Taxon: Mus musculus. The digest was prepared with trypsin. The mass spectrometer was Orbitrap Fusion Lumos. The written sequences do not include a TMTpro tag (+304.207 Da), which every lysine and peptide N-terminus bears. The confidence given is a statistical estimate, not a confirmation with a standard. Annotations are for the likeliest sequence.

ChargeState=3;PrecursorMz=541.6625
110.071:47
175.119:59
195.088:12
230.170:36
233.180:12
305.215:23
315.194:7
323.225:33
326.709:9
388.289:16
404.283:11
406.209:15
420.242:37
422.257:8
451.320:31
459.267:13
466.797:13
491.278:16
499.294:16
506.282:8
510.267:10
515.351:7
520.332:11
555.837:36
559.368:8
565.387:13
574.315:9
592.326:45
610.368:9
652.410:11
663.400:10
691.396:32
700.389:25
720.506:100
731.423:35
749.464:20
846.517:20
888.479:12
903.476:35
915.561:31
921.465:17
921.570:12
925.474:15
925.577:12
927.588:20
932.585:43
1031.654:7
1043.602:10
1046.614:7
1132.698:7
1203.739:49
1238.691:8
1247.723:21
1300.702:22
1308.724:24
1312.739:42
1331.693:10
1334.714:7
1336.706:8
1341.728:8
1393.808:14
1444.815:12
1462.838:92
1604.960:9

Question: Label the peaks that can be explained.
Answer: 175.119 y(1) | 305.215 cleaved tag | 420.242 b(1) | 466.797 y(5) 2+ | 491.278 b(2) | 574.315 b(3)-H2O | 592.326 b(3) | 663.400 a(4) | 691.396 b(4) | 720.506 y(3) | 903.476 b(6) | 915.561 y(5)-NH3 | 932.585 y(5) | 1031.654 y(6) | 1132.698 y(7) | 1203.739 y(8)

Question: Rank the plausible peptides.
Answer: DATVPDLKR [99%]

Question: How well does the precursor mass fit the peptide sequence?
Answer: With a calculated m/z of 541.6622, the error comes to +0.5 ppm.

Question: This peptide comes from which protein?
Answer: Iodotyrosine deiodinase 1 (Iyd, Q9DCX8), residues 267 to 275.

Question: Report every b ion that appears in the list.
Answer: b1, b2, b3, b4 and b6.